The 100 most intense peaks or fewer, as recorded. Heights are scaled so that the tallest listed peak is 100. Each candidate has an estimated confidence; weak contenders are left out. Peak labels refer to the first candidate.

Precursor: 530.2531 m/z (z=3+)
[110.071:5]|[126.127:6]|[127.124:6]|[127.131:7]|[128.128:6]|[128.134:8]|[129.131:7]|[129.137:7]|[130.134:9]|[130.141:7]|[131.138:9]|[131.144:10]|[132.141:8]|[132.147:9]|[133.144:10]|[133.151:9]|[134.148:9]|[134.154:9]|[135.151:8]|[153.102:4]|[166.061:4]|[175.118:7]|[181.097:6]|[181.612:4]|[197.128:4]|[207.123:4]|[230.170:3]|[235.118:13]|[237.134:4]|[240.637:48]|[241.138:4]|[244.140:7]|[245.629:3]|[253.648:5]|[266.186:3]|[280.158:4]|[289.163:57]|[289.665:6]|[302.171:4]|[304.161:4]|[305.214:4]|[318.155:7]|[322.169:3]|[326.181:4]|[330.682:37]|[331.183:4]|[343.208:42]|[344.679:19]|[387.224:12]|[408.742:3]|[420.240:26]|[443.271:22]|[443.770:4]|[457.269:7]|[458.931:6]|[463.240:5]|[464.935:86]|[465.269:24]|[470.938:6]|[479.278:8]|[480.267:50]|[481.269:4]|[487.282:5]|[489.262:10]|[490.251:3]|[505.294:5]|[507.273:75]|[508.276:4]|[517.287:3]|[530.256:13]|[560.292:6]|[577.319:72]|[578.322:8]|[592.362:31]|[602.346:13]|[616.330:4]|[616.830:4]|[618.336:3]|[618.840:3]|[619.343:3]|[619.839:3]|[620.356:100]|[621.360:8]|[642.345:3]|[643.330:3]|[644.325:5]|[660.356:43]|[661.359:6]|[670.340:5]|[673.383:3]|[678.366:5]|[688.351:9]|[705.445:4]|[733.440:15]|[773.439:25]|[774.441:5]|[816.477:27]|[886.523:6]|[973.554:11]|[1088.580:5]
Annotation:
- y1, 175.12
- b1, 420.24
- b2, 507.27
- b3, 620.36
- b4, 733.44
- y2-H3PO4, 244.14
- y3-H3PO4, 343.21
- y4-H3PO4, 480.27
- y4-H3PO4++, 240.64
- y5-H3PO4, 577.32
- y5-H3PO4++, 289.16
- b2-H2O, 489.26
- b3-H2O, 602.35
- b5-H3PO4, 816.48
- a2, 479.28
- a3, 592.36
- a4, 705.45
- precursor+++, 530.26
- internal PH-CO, 207.12
- internal PH, 235.12
- internal HV, 237.13
- imm H, 110.07
- intact tag, 305.21
- reporter ion, 126.13
- reporter ion, 127.12
- reporter ion, 127.13
- reporter ion, 128.13
- reporter ion, 128.13
- reporter ion, 129.13
- reporter ion, 129.14
- reporter ion, 130.13
- reporter ion, 130.14
- reporter ion, 131.14
- reporter ion, 131.14
- reporter ion, 132.14
- reporter ion, 132.15
- reporter ion, 133.14
- reporter ion, 133.15
- reporter ion, 134.15
- reporter ion, 134.15
- reporter ion, 135.15
- y4-H3PO4++ isotope, 241.14
- y5-H3PO4++ isotope, 289.67
- y4-H3PO4 isotope, 481.27
- b2 isotope, 508.28
- y5-H3PO4 isotope, 578.32
- b3 isotope, 621.36
Top hit: (tmtpro)-DSLIT(ph)PHVS(ph)R, 0.99
PTMs: a TMTpro tag on the N-terminus, phosphorylation on T5 and phosphorylation on S9 | Share of listed intensity explained: 63% | Bonds covered: 5 of 9 | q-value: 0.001 | Observed mass: 1587.737 Da | Order taken from the database: T5-S9

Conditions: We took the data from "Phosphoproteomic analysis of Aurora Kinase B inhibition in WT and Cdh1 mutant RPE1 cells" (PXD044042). Taxonomy: Homo sapiens. Sample details: strain: RPE1; material: cells; tmt mix: wild type and Cdh1 mutant, barasertib and untreated. The digest was prepared with trypsin. These are HCD spectra acquired on Orbitrap Eclipse.